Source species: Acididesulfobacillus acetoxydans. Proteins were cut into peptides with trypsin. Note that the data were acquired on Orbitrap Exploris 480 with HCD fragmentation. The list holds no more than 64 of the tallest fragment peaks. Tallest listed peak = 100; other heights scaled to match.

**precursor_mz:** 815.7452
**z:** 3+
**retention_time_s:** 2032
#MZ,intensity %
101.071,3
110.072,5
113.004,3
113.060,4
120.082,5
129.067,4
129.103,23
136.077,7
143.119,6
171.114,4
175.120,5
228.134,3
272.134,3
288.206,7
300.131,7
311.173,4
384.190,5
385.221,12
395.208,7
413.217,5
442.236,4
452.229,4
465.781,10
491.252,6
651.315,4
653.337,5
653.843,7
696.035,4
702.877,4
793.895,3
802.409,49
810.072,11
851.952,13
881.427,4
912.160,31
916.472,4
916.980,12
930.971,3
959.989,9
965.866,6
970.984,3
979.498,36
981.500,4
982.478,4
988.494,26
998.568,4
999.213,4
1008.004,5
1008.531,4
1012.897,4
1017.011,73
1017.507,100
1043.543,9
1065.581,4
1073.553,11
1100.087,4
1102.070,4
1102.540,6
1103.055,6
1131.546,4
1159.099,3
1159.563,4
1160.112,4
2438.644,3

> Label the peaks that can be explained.
175.120 = y1, 288.206 = y2, 653.843 = y11++, 802.409 = y14++, 851.952 = y15++, 916.472 = y16++, 959.989 = y17++, 988.494 = y18++, 1017.011 = y19++, 1073.553 = y20++, 1102.070 = y21++, 1159.099 = y23++, 129.067 = b2, 300.131 = b5, 413.217 = b6, 793.895 = y14-NH3++, 979.498 = y18-H2O++, 1008.004 = y19-H2O++, 395.208 = b6-H2O, 452.229 = b7-H2O, 101.071 = a2, 385.221 = a6, 810.072 = prec-NH3+++, 143.119 = internal GL-CO, 171.114 = internal GL, 228.134 = internal GGL, 120.082 = imm(F), 1017.507 = y19++ isotope

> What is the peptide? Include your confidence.
#1 GAGGGLGGSEVPAEGEFSRLEAELR [99%]